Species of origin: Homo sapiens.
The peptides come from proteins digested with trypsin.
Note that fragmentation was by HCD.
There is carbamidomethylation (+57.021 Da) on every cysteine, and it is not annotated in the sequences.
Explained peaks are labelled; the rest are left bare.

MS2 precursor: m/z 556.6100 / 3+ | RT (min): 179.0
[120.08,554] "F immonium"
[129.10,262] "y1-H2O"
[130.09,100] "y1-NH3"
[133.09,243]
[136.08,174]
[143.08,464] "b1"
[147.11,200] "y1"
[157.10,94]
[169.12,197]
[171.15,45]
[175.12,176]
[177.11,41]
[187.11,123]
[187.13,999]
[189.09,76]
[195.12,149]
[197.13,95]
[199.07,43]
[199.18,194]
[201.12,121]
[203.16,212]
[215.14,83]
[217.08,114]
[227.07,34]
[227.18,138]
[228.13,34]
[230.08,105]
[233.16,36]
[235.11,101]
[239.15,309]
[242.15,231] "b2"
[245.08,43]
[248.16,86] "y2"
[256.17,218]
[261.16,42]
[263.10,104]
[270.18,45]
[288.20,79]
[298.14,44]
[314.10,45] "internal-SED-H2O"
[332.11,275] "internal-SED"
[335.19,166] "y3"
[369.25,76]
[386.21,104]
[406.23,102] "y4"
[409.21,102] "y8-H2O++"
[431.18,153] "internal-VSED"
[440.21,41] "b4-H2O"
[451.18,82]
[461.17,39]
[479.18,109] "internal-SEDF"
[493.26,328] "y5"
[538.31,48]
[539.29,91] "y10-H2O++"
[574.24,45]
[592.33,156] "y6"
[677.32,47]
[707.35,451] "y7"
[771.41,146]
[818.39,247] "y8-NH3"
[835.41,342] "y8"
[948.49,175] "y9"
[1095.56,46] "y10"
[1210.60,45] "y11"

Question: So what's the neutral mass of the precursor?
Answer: In daltons, 1666.808, from (m/z − 1.00728) × 3.

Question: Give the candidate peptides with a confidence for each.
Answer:
1) [Carbamyl]-VVSEDFLQDVSASTK (90%)

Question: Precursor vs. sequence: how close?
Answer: theoretical_mz=556.6089; error=+1.9 ppm.

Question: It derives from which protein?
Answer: Poly [ADP-ribose] polymerase 1 (PARP1, P09874), residues 453 to 467.

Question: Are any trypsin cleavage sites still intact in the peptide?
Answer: Zero missed sites.